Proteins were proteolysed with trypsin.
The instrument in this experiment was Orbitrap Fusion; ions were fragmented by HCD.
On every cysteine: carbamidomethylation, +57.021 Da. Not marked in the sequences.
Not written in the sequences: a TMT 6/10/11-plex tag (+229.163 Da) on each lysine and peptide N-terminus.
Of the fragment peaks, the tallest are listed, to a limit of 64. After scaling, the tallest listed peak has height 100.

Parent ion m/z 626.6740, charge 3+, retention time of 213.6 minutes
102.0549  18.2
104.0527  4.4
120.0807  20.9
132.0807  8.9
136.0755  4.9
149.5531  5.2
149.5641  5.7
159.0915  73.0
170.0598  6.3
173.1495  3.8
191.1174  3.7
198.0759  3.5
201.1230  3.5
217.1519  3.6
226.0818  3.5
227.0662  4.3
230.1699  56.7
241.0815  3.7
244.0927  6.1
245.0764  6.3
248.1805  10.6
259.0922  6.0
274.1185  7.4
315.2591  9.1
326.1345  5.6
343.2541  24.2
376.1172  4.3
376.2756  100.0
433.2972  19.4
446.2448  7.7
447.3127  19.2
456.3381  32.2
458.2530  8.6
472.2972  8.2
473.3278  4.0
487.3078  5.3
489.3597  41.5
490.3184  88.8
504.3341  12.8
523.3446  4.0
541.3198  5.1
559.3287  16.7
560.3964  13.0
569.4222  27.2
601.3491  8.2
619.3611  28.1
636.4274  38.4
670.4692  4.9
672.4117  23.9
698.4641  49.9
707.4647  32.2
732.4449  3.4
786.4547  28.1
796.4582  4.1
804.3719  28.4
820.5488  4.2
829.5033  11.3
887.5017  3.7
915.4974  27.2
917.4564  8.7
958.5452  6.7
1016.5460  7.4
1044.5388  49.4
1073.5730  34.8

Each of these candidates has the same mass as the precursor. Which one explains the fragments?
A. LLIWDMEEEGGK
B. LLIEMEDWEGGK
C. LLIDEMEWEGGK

Answer: B

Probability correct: 99%
Assignments: 102.05 [E immonium], 104.05 [M immonium], 159.09 [W immonium], 217.15 [y2++], 226.08 [internal-EGG-H2O], 227.07 [internal-ED-H2O], 230.17 [tag ion], 244.09 [internal-EGG], 245.08 [internal-ED], 315.26 [a1], 343.25 [b1], 376.12 [internal-MED], 376.28 [y1], 433.30 [y2], 456.34 [b2], 490.32 [y3], 569.42 [b3], 601.35 [y4-H2O], 619.36 [y4], 670.47 [a4], 698.46 [b4], 829.50 [b5], 958.55 [b6], 1073.57 [b7]